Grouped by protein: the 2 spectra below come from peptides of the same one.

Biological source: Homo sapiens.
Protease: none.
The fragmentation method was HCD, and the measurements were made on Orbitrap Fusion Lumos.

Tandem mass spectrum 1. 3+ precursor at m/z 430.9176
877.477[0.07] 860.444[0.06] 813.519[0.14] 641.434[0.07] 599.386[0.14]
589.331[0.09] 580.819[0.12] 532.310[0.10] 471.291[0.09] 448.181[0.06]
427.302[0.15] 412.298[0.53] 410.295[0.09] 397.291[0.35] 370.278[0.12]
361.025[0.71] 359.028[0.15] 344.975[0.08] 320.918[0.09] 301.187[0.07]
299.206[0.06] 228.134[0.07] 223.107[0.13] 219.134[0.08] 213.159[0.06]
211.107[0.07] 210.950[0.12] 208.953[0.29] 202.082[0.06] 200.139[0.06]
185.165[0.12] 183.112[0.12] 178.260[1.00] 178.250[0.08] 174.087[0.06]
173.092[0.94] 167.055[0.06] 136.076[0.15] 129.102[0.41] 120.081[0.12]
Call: LNSYTIKGLKPG
Confidence: 99%
Identified fragments:
m/z 136.076: imm Y
m/z 173.092: y2
m/z 200.139: a2
m/z 211.107: b2-NH3
m/z 228.134: b2
m/z 299.206: internal-IKG
m/z 301.187: y3
m/z 427.302: internal-KGLK
m/z 471.291: y5
m/z 532.310: y10++
m/z 580.819: y11-NH3++
m/z 589.331: y11++
m/z 599.386: y6
m/z 813.519: y8
m/z 860.444: b8-NH3
m/z 877.477: b8

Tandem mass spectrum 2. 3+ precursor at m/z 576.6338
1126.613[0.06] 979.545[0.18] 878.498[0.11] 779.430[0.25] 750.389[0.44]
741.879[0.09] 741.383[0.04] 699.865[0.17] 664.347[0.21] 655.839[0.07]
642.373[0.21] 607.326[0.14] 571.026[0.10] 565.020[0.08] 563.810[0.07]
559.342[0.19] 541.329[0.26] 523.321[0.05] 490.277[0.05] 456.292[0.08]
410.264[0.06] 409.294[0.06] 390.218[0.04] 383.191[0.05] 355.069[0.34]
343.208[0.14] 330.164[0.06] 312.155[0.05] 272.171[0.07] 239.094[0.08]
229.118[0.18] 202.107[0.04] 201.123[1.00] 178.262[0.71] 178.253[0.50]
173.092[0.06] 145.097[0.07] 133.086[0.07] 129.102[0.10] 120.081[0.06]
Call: DITANSFTVHWIAPR
Confidence: 99%
Identified fragments:
m/z 120.081: imm F
m/z 145.097: internal-TA-CO
m/z 173.092: internal-TA
m/z 201.123: a2
m/z 229.118: b2
m/z 272.171: y2
m/z 312.155: b3-H2O
m/z 330.164: b3
m/z 343.208: y3
m/z 383.191: b4-H2O
m/z 390.218: y6++
m/z 456.292: y4
m/z 490.277: y8++
m/z 563.810: y9++
m/z 607.326: y10++
m/z 642.373: y5
m/z 655.839: y11-NH3++
m/z 664.347: y11++
m/z 699.865: y12++
m/z 741.383: y13-H2O++
m/z 741.879: y13-NH3++
m/z 750.389: y13++
m/z 779.430: y6
m/z 878.498: y7
m/z 979.545: y8
m/z 1126.613: y9

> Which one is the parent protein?
Fibronectin (FN1, P02751).